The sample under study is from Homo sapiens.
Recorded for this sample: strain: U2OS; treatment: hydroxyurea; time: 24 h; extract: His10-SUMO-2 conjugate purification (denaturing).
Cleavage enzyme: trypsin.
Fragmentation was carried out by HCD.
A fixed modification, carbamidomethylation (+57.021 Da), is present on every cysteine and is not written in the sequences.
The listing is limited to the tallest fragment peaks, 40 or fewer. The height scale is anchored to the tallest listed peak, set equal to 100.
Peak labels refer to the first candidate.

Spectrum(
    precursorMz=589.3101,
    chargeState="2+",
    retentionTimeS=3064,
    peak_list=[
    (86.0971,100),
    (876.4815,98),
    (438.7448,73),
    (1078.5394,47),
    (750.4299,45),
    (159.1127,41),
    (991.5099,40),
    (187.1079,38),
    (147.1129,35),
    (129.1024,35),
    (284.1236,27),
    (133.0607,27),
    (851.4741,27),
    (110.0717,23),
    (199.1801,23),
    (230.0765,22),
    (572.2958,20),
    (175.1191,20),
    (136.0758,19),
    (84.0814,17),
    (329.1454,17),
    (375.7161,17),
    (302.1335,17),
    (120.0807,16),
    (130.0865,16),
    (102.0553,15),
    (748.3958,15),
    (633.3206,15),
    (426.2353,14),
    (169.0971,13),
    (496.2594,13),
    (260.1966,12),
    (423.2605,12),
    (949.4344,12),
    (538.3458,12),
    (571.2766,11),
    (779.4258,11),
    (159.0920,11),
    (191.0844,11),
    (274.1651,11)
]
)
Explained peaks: 147.1129 = y1 +K; 260.1966 = y2 +L; 423.2605 = y3 +Y; 779.4258 = y6 +ENL; 876.4815 = y7 +P; 438.7448 = y7 2+; 991.5099 = y8 +D; 496.2594 = y8 2+; 1078.5394 = y9 +S; 187.1079 = b2 +VS; 302.1335 = b3 +D; 129.1024 = y1-H2O; 130.0865 = y1-NH3; 169.0971 = b2-H2O; 284.1236 = b3-H2O; 159.1127 = a2; 84.0814 = imm. K-NH3; 86.0971 = imm. L/I; 102.0553 = imm. E; 136.0758 = imm. Y
Candidate: VSDPENLYLK
Confidence: near certain
Modified residues: none; Formula: C53H84N12O18; Intensity explained: 65%; Taxon: Homo sapiens; Stretches of unproven order: E5-L7